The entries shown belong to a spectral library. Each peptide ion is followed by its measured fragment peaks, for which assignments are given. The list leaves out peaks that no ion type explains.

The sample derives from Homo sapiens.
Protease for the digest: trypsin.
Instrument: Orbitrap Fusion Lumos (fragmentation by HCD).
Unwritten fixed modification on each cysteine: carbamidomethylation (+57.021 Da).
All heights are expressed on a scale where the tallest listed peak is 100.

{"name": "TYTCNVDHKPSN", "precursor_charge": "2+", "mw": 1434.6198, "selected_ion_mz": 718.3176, "mz_array": [136.076,185.092,220.093,237.124,253.093,262.086,265.119,266.161,275.081,317.146,381.189,445.241,577.258,582.300,586.261,697.326,709.312,709.807,796.394,910.436,991.390,1070.469,1119.486,1171.512], "intensity_array": [9,10,8,100,14,9,28,26,6,43,14,17,6,13,22,13,11,40,6,8,6,6,20,21], "label": ["immonium Y","int PS","y2","a2","int DH","int TC","b2","int HK","int CN","y3","int DHK","y4","y10-H2O^2","y5","y10^2","y6","p-H2O^2","p-NH3^2","y7","y8","b8","y9","b9","y10"]}
Match confidence: 0.99